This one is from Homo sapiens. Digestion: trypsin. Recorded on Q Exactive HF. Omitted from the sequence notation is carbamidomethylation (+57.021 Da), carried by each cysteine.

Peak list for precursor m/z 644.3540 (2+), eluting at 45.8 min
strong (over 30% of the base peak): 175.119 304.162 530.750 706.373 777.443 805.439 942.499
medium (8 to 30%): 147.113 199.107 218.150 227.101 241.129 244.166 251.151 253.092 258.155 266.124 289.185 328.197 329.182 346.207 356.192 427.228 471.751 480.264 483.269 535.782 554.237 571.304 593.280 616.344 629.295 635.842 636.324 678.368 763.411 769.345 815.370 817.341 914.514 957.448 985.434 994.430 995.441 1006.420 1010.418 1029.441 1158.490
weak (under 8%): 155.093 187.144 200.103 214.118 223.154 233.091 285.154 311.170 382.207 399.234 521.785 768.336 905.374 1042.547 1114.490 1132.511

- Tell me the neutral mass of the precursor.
  The m/z less the proton mass (1.00728), all multiplied by 2, is 1286.693 Da.

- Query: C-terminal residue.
  The residue is lysine (K).

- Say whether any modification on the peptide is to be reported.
  Negative.

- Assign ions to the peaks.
  y1 = 147.11; y2 = 218.15; y3 = 346.21; y4 = 483.27; b4 = 593.28; b5 = 706.37; b6 = 805.44; b7 = 942.50; b7^2 = 471.75; b8^2 = 535.78; b9^2 = 571.30; y3-18 = 328.20; y3-17 = 329.18; a6 = 777.44; prec-17^2 = 635.84

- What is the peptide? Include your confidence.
  - RCYLLVHQAK (very high, 99%)

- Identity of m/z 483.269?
  The ion observed at m/z 483.269 is y4. It represents the last 4 residues (HQAK), charge 1+.

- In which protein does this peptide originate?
  RNA cytosine C(5)-methyltransferase NSUN2 (NSUN2, Q08J23), residues 220 to 229.